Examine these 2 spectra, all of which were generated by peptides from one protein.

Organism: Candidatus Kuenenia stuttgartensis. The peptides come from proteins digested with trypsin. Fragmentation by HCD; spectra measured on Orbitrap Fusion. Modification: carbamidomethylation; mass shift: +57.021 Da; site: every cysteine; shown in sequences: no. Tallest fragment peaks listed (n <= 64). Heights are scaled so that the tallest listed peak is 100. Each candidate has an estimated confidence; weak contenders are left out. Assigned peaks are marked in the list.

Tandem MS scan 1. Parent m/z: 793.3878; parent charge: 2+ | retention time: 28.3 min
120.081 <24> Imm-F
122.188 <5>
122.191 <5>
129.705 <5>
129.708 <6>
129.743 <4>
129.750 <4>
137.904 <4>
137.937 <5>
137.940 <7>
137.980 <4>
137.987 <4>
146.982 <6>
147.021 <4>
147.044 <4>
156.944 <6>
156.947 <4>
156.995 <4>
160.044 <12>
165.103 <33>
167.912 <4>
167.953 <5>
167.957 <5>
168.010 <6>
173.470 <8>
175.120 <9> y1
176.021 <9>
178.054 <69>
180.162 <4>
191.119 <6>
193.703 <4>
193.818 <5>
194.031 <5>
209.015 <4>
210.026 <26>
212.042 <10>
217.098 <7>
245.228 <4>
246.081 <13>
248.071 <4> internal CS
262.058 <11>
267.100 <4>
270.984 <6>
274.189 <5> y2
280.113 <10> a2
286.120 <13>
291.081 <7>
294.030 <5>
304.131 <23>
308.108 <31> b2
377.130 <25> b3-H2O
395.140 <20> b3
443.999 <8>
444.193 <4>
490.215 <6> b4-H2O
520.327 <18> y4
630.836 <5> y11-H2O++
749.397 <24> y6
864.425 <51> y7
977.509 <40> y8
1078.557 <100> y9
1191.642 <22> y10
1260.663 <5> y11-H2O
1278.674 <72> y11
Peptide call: FCSITIDNDFVVR, probability 99%

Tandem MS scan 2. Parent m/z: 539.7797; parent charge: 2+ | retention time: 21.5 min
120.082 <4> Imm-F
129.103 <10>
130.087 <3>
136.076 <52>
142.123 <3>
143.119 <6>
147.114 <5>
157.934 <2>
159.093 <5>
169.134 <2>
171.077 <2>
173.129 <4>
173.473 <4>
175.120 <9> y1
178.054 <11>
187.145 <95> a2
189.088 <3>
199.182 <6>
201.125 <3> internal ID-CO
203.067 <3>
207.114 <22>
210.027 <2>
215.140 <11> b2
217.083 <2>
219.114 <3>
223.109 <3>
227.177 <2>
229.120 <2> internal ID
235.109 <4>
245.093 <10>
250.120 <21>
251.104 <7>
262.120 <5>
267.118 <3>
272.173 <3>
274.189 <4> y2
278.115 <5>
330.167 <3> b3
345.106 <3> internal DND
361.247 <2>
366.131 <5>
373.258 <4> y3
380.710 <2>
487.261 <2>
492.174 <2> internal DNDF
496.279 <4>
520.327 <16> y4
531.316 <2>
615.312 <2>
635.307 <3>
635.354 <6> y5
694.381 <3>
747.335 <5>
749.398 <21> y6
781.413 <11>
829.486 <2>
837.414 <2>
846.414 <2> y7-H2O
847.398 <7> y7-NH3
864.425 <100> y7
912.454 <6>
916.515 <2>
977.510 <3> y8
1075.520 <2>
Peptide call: TIDNDFVVR, probability 99%

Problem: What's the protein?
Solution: Putative septation protein SpoVG (spoVG, Q1PZC8, Kuenenia stuttgartiensis).

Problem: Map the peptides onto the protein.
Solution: FCSITIDNDFVVR (23-35), TIDNDFVVR (27-35).

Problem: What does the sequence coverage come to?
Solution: 9%, that is 13 of 151 residues.